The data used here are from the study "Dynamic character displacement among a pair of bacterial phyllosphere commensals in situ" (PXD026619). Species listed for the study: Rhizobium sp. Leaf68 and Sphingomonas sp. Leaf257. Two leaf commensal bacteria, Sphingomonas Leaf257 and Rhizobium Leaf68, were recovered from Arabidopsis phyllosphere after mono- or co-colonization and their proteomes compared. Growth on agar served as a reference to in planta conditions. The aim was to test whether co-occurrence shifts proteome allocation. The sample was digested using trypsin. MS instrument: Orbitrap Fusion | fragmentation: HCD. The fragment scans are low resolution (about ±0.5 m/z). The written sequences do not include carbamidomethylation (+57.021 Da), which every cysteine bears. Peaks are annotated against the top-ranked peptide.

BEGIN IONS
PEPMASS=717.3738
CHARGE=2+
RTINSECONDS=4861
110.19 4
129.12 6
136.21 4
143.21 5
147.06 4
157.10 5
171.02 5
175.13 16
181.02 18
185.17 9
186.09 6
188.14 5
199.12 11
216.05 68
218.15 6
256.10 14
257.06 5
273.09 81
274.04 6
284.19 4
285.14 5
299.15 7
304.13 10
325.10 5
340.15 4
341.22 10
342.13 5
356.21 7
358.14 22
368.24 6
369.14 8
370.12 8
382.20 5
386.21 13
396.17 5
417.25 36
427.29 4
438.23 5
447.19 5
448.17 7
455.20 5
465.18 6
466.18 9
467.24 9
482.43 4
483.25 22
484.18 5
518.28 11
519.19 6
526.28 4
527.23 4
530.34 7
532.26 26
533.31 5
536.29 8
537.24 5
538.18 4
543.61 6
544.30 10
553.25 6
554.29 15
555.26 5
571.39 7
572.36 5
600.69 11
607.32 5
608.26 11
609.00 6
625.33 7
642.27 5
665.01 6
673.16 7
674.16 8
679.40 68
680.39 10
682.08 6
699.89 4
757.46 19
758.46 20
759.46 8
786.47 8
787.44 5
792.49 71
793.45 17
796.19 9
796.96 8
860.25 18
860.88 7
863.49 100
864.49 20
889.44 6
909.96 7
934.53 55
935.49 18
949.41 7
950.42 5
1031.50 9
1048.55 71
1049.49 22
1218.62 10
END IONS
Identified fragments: 175.13 y1 +R, 304.13 y2 +E, 417.25 y3 +I, 532.26 y4 +D, 679.40 y5 +F, 792.49 y6 +L, 863.49 y7 +A, 934.53 y8 +A, 1048.55 y9 +N, 1218.62 y11 +GL, 216.05 b2 +SQ, 273.09 b3 +G, 386.21 b4 +L, 571.39 b6 +NA, 642.27 b7 +A, 157.10 y1-H2O, 1031.50 y9-NH3, 199.12 b2-NH3, 256.10 b3-NH3, 368.24 b4-H2O, 369.14 b4-NH3, 483.25 b5-NH3, 553.25 b6-H2O, 554.29 b6-NH3, 625.33 b7-NH3, 188.14 a2, 358.14 a4, 484.18 b5-NH3 isotope, 533.31 y4 isotope, 555.26 b6-NH3 isotope, 680.39 y5 isotope, 793.45 y6 isotope, 864.49 y7 isotope, 935.49 y8 isotope, 1049.49 y9 isotope
Peptide call: SQGLNAALFDIER 0.99
Modified residues: none
Molecular formula: C62H100N18O21
Calculated monoisotopic mass: 1432.7310 Da
Bonds covered: 11 of 12
Measured neutral mass: 1432.733 Da
Order taken from the database: S1-Q2